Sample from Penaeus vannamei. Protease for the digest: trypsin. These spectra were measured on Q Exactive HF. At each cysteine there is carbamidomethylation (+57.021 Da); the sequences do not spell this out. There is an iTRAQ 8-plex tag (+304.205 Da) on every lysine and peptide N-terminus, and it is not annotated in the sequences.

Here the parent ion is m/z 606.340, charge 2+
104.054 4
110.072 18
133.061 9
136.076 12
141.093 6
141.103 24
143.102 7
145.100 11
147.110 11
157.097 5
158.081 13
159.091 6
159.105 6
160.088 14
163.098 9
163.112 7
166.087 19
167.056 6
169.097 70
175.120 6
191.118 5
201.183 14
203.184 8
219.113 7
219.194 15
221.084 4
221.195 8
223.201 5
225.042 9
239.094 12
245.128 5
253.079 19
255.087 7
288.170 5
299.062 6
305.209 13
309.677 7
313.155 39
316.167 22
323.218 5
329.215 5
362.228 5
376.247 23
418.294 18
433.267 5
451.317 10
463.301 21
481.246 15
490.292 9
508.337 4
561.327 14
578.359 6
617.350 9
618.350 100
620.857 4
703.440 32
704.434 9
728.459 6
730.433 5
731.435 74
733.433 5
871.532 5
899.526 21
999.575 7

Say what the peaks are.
{"166.087": "y1+", "313.155": "y2+", "316.167": "int PAF", "376.247": "b1+", "433.267": "b2+", "481.246": "y4+", "490.292": "b3+", "561.327": "b4+", "618.350": "b5+", "703.440": "a6+", "731.435": "b6+", "871.532": "a8+", "899.526": "b8+"}

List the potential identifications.
AGGAGIPAFF
Est. probability: 0.99

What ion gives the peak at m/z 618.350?
What appears at m/z 618.350 is b5+, namely the first 5 residues (AGGAG), charge 1+.